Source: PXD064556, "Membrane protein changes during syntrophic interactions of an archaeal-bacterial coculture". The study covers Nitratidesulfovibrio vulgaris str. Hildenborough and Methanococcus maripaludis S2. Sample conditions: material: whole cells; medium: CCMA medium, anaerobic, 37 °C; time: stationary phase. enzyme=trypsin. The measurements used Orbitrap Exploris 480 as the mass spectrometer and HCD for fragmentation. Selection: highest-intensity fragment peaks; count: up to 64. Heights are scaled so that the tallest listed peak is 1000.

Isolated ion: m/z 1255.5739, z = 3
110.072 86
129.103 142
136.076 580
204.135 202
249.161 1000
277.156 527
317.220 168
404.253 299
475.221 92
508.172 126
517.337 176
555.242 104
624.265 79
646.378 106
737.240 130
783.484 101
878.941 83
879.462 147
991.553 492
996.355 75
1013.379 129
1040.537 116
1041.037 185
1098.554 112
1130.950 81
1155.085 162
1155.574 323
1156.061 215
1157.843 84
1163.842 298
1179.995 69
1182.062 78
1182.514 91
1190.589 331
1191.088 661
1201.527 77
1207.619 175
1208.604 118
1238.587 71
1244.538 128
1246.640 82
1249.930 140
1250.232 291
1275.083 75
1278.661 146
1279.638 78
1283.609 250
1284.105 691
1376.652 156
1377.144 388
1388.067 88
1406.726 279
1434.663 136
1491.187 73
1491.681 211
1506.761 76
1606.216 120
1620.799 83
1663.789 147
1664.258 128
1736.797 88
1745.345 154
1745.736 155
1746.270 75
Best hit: YIYDNDNDWWANDSHVHNVGAASEPTFELSLGK 99%
PTMs: none
Elemental formula: C168H234N44O56
Theoretical neutral mass: 3763.6815 Da
Share of listed intensity explained: 67%
Cleavages seen: 17 of 32
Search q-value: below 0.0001
Protein: Hemolysin-type calcium-binding repeat protein (DVU_1012, Q72DB7)
Location: 2581-2613
Organism: Nitratidesulfovibrio vulgaris
Measured neutral mass: 3763.700 Da
Residues the ladder does not order: Y1-I2, Y3-D4, N5-D6, N7-D8, A11-D13, S14-V16, H17-V19, G20-A21, S23-E24, P25-F27, G32-K33
Peak assignments:
- H immonium, 110.072
- y(1)-H2O, 129.103
- Y immonium, 136.076
- y(2), 204.135
- a(2), 249.161
- b(2), 277.156
- y(3), 317.220
- y(4), 404.253
- int EPTF, 475.221
- int YDND, 508.172
- y(5), 517.337
- b(4), 555.242
- y(6), 646.378
- y(17)++, 878.941
- y(9), 991.553
- b(8)-NH3, 996.355
- b(8), 1013.379
- y(20)++, 1040.537
- y(20)++ isotope, 1041.037
- b(19)++, 1179.995
- y(23)-NH3++, 1182.062
- y(23)++, 1190.589
- y(23)++ isotope, 1191.088
- y(11), 1207.619
- y(24)-NH3++, 1275.083
- y(12), 1278.661
- y(24)++, 1283.609
- y(24)++ isotope, 1284.105
- y(25)++, 1376.652
- y(25)++ isotope, 1377.144
- y(14), 1406.726
- y(27)++, 1491.187
- y(27)++ isotope, 1491.681